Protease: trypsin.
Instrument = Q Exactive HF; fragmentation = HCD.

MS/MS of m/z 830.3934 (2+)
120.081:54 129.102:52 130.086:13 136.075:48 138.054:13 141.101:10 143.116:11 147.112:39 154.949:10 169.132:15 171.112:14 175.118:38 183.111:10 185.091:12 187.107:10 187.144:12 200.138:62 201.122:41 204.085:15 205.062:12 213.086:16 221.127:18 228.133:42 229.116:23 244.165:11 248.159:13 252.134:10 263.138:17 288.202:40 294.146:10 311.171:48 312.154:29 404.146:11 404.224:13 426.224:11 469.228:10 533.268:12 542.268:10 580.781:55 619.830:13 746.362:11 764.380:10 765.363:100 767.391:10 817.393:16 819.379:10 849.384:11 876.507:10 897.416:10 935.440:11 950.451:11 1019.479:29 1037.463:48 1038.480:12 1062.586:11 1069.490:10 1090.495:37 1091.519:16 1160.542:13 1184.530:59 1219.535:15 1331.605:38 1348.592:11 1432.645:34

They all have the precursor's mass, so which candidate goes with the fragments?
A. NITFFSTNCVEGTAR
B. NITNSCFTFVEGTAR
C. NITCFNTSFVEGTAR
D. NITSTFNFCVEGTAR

The answer is A.

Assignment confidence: 99%
Interpreted peaks: {"120.08": "imm. F", "175.12": "y1", "200.14": "a2", "228.13": "b2", "311.17": "b3-H2O", "312.15": "b3-NH3", "404.22": "y4", "533.27": "y5", "849.38": "y8", "1037.46": "y10", "1184.53": "y11", "1331.61": "y12", "1432.65": "y13"}